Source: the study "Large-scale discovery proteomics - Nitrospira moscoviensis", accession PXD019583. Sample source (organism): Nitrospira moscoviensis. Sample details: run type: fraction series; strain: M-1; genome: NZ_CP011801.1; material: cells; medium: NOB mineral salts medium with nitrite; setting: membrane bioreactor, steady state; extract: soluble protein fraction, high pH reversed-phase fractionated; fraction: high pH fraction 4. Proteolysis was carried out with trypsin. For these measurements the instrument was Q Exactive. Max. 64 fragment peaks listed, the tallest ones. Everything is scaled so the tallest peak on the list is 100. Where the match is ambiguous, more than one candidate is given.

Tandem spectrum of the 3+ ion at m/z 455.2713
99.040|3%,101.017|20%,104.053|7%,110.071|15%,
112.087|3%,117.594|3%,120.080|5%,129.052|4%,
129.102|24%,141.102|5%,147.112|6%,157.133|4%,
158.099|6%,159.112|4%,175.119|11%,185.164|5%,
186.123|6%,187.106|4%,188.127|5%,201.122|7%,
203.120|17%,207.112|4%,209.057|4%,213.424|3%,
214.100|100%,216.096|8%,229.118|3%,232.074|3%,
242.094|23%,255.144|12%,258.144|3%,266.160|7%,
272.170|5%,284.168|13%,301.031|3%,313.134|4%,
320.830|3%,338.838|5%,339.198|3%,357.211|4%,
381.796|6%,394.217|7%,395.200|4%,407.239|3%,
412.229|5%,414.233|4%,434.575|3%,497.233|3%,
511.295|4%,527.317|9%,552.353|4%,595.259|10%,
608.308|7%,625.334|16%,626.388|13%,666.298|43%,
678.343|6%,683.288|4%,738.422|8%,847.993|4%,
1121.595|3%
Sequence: KEVIGVINVQHK
Chance of being right: 0.99
Chemical formula: C61H106N18O17
Error: -4.6 ppm
Share of listed intensity explained: 28%
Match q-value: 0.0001
Protein: ANTAR domain-containing protein (NITMOv2_1249, A0A0K2GAP7)
Residues: 140-151
Measured neutral mass: 1362.792 Da
Order not shown by the fragments: K1-E2, I4-G5
Peaks accounted for: 147.112 = y1; 284.168 = y2; 412.229 = y3; 511.295 = y4; 625.334 = y5; 738.422 = y6; 258.144 = b2; 357.211 = b3; 527.317 = b5; 626.388 = b6; 129.102 = y1-18; 266.160 = y2-18; 394.217 = y3-18; 395.200 = y3-17; 608.308 = y5-17; 339.198 = b3-18; 110.071 = imm. H